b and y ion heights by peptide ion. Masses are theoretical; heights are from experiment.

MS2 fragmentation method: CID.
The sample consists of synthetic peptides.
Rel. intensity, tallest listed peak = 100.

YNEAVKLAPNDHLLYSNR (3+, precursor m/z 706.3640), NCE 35
278.1135 12 b2
289.1619 1 y2
326.6743 4 y5^2
376.1939 9 y3
407.1561 10 b3
445.2425 2 b8^2
451.7458 19 y7^2
478.1932 9 b4
509.2592 3 y8^2
539.2573 40 y4
566.2807 2 y9^2
577.2617 14 b5
608.3038 11 b11^2
614.8071 80 y10^2
650.3256 52 y11^2
652.3413 100 y5
676.8333 44 b12^2
733.3754 41 b13^2
765.4254 44 y6
770.9152 61 y13^2
789.9174 24 b14^2
818.4407 13 b7
820.4493 37 y14^2
855.9680 30 y15^2
871.4490 9 b15^2
889.4778 21 b8
902.4843 16 y7
914.9650 3 b16^2
920.4892 28 y16^2
971.9865 4 b17^2
977.5107 8 y17^2
986.5306 3 b9
1017.5112 2 y8
1100.5735 2 b10
1131.5542 2 y9
1215.6005 12 b11
1228.6069 12 y10
1299.6440 4 y11
1412.7281 1 y12

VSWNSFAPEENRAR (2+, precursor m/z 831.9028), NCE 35
246.1561 7 y2
402.2572 7 y3
436.2227 14 y7^2
471.7412 18 y8^2
487.2299 7 b4
516.3001 82 y4
545.2755 18 y9^2
574.2620 7 b5
588.7914 39 y10^2
645.3427 89 y5
721.3304 11 b6
738.8525 64 y12^2
774.3853 36 y6
782.3686 32 y13^2
792.3675 18 b7
871.4380 100 y7
942.4752 50 y8
1018.4629 7 b9
1089.5436 14 y9
1147.5055 7 b10
1176.5756 18 y10
1290.6185 7 y11
1417.6495 21 b12
1488.6866 39 b13

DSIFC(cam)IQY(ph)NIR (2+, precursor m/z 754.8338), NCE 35
288.2030 4 y2
316.1503 8 b3
402.2459 10 y3
463.2187 10 b4
523.7281 5 y7^2
597.2623 100 y8^2
623.2494 11 b5
645.2756 35 y4
653.8043 25 y9^2
697.3203 4 y10^2
736.3334 17 b6
773.3342 38 y5
864.3920 9 b7
886.4183 44 y6
1046.4489 53 y7
1107.4216 7 b8
1193.5173 24 y8
1221.4646 3 b9
1334.5487 10 b10

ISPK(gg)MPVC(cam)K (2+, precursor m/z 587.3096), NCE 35
487.2515 100 y7^2
503.2646 4 y4
530.7675 9 y8^2
540.3140 1 b4
634.3051 3 y5
671.3545 2 b5
973.4958 4 y7

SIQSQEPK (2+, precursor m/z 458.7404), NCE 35
201.1234 27 b2
244.1656 11 y2
329.1819 13 b3
358.6823 65 y6^2
373.2082 7 y3
415.2243 2 y7^2
416.2140 3 b4
501.2667 5 y4
544.2725 3 b5
588.2988 42 y5
673.3151 8 b6
716.3574 100 y6

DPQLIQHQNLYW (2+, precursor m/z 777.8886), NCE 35
341.1456 2 b3
368.1605 40 y2
454.2296 9 b4
480.7485 2 b8^2
481.2445 4 y3
537.7700 11 b9^2
567.3137 10 b5
594.3120 44 b10^2
595.2875 23 y4
671.8488 5 y10^2
675.8437 100 b11^2
695.3723 7 b6
720.3751 9 y11^2
723.3461 2 y5
832.4312 3 b7
860.4050 9 y6
960.4897 7 b8
988.4636 8 y7
1074.5327 16 b9
1101.5476 10 y8
1187.6167 87 b10
1214.6317 3 y9
1350.6801 15 b11

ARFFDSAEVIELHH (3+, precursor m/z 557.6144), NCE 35
228.1455 3 b2
268.1348 1 y4^2
293.1357 6 y2
324.6768 19 y5^2
362.6743 4 b6^2
374.2110 20 y6^2
375.2139 10 b3
398.1928 9 b7^2
406.2197 21 y3
438.7323 9 y7^2
462.7141 23 b8^2
474.2509 9 y8^2
512.2484 41 b9^2
517.7669 27 y9^2
522.2823 13 b4
535.2623 79 y4
568.7904 6 b10^2
575.2804 6 y10^2
633.3117 11 b11^2
637.3093 16 b5
648.3464 100 y5
689.8537 4 b12^2
722.3488 6 y12^2
724.3413 13 b6
747.4148 33 y6
758.3832 53 b13^2
795.3784 27 b7
876.4574 11 y7
924.4210 63 b8
1023.4894 29 b9

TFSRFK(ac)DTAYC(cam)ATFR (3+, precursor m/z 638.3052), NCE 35
249.1234 7 b2
322.1874 13 y2
327.6550 15 y5^2
336.1554 2 b3
405.2189 16 b6^2
409.1867 51 y6^2
423.2350 28 y3
444.7053 5 y7^2
462.7323 7 b7^2
492.2565 7 b4
494.2722 57 y4
495.2291 32 y8^2
513.2562 27 b8^2
548.7747 100 b9^2
552.7426 6 y9^2
630.3064 46 b10^2
654.3028 89 y5
710.3217 31 b11^2
711.3295 14 y11^2
745.8403 6 b12^2
789.3801 3 y12^2
796.3641 15 b13^2
809.4304 8 b6
817.3661 100 y6
832.8961 86 y13^2
869.8983 2 b14^2
888.4033 17 y7
906.4303 4 y14^2
924.4574 9 b7
989.4509 5 y8
1025.5051 6 b8
1096.5422 25 b9
1104.4779 7 y9
1259.6055 5 b10

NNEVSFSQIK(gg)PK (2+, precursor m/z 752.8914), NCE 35
229.0931 7 b2
244.1656 25 y2
358.1357 35 b3
407.7427 3 y6^2
457.2041 19 b4
481.2769 3 y7^2
486.3035 52 y3
524.7929 7 y8^2
544.2361 7 b5
574.3271 14 y9^2
599.3875 22 y4
631.3122 6 b10^2
638.8484 19 y10^2
679.8386 15 b11^2
691.3046 8 b6
695.8699 50 y11^2
727.4461 29 y5
778.3366 4 b7
814.4781 45 y6
906.3952 9 b8
961.5466 30 y7
1019.4792 24 b9
1048.5786 100 y8
1147.6470 32 y9
1261.6172 57 b10
1276.6896 6 y10
1358.6699 4 b11

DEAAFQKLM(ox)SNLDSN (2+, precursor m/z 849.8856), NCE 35
245.0768 2 b2
316.1139 12 b3
335.1198 8 y3
387.1510 14 b4
448.2038 8 y4
534.2195 13 b5
562.2467 8 y5
569.2659 1 b10^2
626.2874 4 b11^2
649.2787 40 y6
656.8137 8 y11^2
662.2780 19 b6
682.8294 15 b12^2
692.3323 9 y12^2
727.8508 15 y13^2
740.3428 23 b13^2
783.8589 70 b14^2
790.3730 13 b7
792.3721 3 y14^2
796.3141 29 y7
903.4570 44 b8
909.3982 19 y8
1037.4932 31 y9
1050.4924 100 b9
1137.5245 18 b10
1165.5518 21 y10
1251.5674 21 b11
1312.6201 19 y11
1364.6515 32 b12
1383.6573 3 y12
1479.6785 15 b13

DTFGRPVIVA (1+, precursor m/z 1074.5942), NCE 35
498.3286 2 y5
577.2729 13 b5
654.4297 1 y6
711.4512 2 y7
773.3940 3 b7
858.5196 7 y8
886.4781 7 b8
959.5673 100 y9
985.5466 32 b9